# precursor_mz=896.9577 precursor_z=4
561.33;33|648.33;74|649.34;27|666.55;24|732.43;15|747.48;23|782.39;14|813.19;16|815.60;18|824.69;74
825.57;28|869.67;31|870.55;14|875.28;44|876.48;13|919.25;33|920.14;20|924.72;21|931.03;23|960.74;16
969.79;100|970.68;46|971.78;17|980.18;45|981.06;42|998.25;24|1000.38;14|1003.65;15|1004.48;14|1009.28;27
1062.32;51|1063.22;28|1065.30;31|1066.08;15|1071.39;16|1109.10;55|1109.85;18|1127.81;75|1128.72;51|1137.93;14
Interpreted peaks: y4 at 561.33 | y5 at 648.33 | y6 at 747.48 | y7 at 875.28 | y11^2+ at 666.55 | y16^2+ at 924.72 | b8 at 782.39 | b15^2+ at 813.19 | b16^2+ at 869.67 | b17^2+ at 919.25 | b18^2+ at 969.79 | b19^2+ at 998.25 | b20^2+ at 1062.32 | b21^2+ at 1127.81 | b18-18^2+ at 960.74 | y5 13C at 649.34
Interpretation: AKGGEEPLPEGLFWLLVTGQMPTEEQVSWLSR
Assignment confidence: 90%
Chemical formula: C163H250N40O49S
Theoretical neutral mass: 3583.8021 Da
Explained intensity: 48%
Observed mass: 3583.802 Da
Residues whose order the peaks leave open: A1-L8, P9-L15, P22-E25, W29-R32

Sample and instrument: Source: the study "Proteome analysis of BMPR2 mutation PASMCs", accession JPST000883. Sample: Mus musculus. The protease here was trypsin. Source instrument: Orbitrap Fusion ETD. Fragments were measured at unit resolution, so match them within 0.5 m/z.